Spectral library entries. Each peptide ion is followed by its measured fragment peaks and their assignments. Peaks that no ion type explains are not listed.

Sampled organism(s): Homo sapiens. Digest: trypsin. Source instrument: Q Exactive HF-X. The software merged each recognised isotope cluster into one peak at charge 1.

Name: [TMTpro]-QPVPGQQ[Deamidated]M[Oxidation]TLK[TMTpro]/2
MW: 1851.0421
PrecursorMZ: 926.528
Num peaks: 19
283.140 7 internal PGQ
305.214 24 intact tag
405.278 21 a_1
412.183 6 internal PGQQ[Deamidated]
433.274 100 b_1
451.320 41 y_1
530.326 12 b_2
564.405 16 y_2
601.400 24 a_3
629.395 49 b_3
665.452 13 y_3
748.490 9 y_4-CH4SO
877.533 6 y_5-CH4SO
911.530 5 b_6
1062.610 3 y_7-CH4SO
1159.665 65 y_8-CH4SO
1223.664 36 y_8
1355.787 23 y_10-CH4SO
1419.779 8 y_10
Reliability: 95%

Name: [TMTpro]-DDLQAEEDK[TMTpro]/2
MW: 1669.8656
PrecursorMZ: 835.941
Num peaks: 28
305.214 30 intact tag
420.242 38 b_1
451.320 79 y_1
535.269 100 b_2
566.348 28 y_2
620.357 6 a_3
648.353 37 b_3
677.381 5 y_3-H2O
695.391 26 y_3
748.416 15 a_4
776.412 65 b_4
806.423 4 y_4-H2O
819.452 5 a_5
824.433 25 y_4
847.449 34 b_5
895.470 38 y_5
948.497 6 a_6
976.491 34 b_6
1005.517 3 y_6-H2O
1006.501 7 y_6-NH3
1023.528 10 y_6
1077.539 2 a_7
1105.534 21 b_7
1136.613 20 y_7
1203.533 2 b_8-NH3
1220.560 38 b_8
1251.640 14 y_8
1670.873 92 parent
Reliability: 99%

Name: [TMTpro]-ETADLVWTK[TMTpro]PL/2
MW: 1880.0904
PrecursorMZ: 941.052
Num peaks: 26
159.092 6 imm(W)
229.155 7 y_2
305.214 79 intact tag
406.263 13 a_1
434.258 32 b_1
530.362 8 internal K[TMTpro]P
534.358 17 internal TK[TMTpro]
535.307 15 b_2
606.342 10 b_3
661.458 23 y_3
720.439 9 internal WTK[TMTpro]
721.370 100 b_4
762.506 20 y_4
806.459 6 a_5
819.505 5 internal VWTK[TMTpro]
834.454 81 b_5
905.528 11 a_6
933.523 89 b_6
948.586 24 y_5
1091.607 7 a_7
1119.602 20 b_7
1202.640 14 b_8-H2O
1220.651 12 b_8
1624.961 15 a_9
1634.943 12 b_9-H2O
1652.952 25 b_9
Reliability: 99%

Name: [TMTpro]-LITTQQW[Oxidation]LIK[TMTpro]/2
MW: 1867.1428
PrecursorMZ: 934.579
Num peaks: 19
159.092 14 imm(W)
305.214 67 intact tag
390.304 23 a_1
418.299 69 b_1
451.320 100 y_1
531.384 28 b_2
564.405 23 y_2
614.421 20 b_3-H2O
632.433 14 b_3
677.488 13 y_3
733.479 10 b_4
861.541 23 b_5
879.563 13 y_4
989.597 32 b_6
1191.670 21 b_7
1304.755 16 b_8
1337.776 9 y_8
1417.837 9 b_9
1868.154 37 parent
Reliability: 90%